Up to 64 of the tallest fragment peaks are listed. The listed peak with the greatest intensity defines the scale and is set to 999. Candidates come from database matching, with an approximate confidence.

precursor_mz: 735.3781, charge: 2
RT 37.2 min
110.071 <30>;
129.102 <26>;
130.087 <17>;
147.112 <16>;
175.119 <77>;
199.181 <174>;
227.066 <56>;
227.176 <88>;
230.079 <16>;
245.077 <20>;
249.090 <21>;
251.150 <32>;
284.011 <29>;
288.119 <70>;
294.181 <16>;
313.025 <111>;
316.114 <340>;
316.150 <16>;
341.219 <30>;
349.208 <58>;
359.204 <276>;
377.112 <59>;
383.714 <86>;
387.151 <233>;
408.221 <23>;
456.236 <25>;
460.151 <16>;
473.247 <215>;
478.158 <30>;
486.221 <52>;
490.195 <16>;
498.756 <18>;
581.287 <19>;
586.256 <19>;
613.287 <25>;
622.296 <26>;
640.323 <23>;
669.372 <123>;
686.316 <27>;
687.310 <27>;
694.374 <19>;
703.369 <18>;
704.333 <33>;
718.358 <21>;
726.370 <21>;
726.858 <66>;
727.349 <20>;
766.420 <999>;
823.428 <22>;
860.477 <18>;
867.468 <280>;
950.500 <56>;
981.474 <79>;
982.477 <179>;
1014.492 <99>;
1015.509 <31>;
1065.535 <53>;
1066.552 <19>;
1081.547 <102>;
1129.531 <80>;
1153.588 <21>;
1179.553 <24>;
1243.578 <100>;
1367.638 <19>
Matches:
1. LLNDM(+15.99)TPPVNPSR, 0.99
Chemical formula: C62H104N18O21S; Calculated monoisotopic mass: 1468.7344 Da; Protein match: Calnexin (CANX, P27824); Taxon: Homo sapiens; Observed mass: 1468.742 Da; Order not shown by the fragments: D4-M5, P8-V9, P11-S12
Annotated peaks: 175.119 [y(1)], 199.181 [a(2)], 227.176 [b(2)], 230.079 [int. ND], 249.090 [int. M(+15.99)T], 294.181 [int. PPV], 341.219 [b(3)], 359.204 [y(3)], 377.112 [int. NDM(+15.99)], 383.714 [y(7)++], 473.247 [y(4)], 478.158 [int. NDM(+15.99)T], 490.195 [int. LNDM(+15.99)], 498.756 [y(9)-H2O++], 586.256 [b(5)-NH3], 613.287 [y(11)-H2O++], 622.296 [y(11)++], 669.372 [y(6)], 686.316 [b(6)-H2O], 687.310 [b(6)-NH3], 704.333 [b(6)], 726.370 [prec-H2O++], 726.858 [prec-NH3++], 766.420 [y(7)], 867.468 [y(8)], 950.500 [y(9)-CH4SO], 1065.535 [y(10)-CH4SO], 1129.531 [y(10)], 1243.578 [y(11)]

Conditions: The sample material stems from Homo sapiens. Fragmented using HCD.